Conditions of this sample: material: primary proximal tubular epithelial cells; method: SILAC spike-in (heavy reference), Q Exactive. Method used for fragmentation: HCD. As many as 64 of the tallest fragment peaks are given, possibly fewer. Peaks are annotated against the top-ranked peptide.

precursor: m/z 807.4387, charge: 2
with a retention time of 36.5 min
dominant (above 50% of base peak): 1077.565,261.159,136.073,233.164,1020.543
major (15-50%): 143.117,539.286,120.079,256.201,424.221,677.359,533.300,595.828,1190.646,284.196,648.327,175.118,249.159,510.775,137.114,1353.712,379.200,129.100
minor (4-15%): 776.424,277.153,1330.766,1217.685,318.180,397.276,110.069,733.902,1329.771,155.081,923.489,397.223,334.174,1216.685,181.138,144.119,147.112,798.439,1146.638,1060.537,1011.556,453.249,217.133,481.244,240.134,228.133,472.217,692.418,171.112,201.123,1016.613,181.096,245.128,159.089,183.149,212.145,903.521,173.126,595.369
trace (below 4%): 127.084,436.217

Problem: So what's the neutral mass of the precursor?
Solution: (m/z − 1.00728) × 2 = 1612.863 Da.

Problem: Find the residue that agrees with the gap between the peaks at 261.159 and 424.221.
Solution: The gap amounts to 163.062; the matching residue is tyrosine (Y) at residue mass 163.063.

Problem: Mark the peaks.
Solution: y1 +R = 175.118; y5 = 533.300; y6 +D = 648.327; y7 +K = 776.424; y8 +F = 923.489; y9 +P = 1020.543; y9^2 = 510.775; y10 +G = 1077.565; y10^2 = 539.286; y11 +L = 1190.646; y11^2 = 595.828; y12 +Y = 1353.712; y12^2 = 677.359; y13^2 +L = 733.902; b2 +FL = 261.159; b3 +Y = 424.221; y10-17 = 1060.537; a2 = 233.164; internal GP-28 = 127.084; internal LG-28 = 143.117; internal GP = 155.081; internal LG = 171.112; internal TV-28 = 173.126; internal TV = 201.123; internal PF-28 = 217.133; internal PF = 245.128; internal LY-28 = 249.159; internal LY = 277.153; internal YLG = 334.174; immonium F = 120.079; immonium Y = 136.073; internal LG-28 M+1 = 144.119

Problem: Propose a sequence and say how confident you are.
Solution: {"FLYLGPFKDSATVR": "confident"}

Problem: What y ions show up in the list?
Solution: y1, y5, y6, y7, y8, y9, y10, y11, y12 and y13.

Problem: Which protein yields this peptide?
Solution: Cadherin-6 (CDH6, P55285), residues 358 to 371.